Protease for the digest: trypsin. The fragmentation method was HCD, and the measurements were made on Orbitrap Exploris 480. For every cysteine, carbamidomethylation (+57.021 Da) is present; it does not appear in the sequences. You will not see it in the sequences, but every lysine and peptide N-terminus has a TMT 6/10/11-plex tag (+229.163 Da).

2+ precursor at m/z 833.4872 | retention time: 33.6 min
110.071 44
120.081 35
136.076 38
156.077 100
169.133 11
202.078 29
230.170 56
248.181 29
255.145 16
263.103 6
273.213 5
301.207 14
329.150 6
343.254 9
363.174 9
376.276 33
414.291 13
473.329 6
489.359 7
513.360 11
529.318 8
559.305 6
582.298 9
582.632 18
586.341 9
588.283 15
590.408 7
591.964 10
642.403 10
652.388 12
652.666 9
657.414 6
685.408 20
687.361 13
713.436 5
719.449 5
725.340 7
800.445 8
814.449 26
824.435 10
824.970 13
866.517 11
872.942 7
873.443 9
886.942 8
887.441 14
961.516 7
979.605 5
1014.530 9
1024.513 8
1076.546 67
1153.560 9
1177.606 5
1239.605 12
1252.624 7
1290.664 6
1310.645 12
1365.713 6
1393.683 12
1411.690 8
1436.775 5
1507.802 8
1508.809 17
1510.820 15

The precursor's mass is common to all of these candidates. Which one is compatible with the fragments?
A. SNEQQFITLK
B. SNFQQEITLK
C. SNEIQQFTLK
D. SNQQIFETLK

D
The matched b and y ions number 6 for A, 6 for B, 6 for C and 11 for D.

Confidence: probable, 90%
Identified fragments: 1076.546 b7; 230.170 intact tag; 120.081 imm(F); 376.276 y1; 687.361 b4; 824.970 parent-NH3^2+; 866.517 y5; 800.445 b5; 590.408 y3; 489.359 y2; 559.305 b3; 719.449 y4; 1177.606 b8; 979.605 y6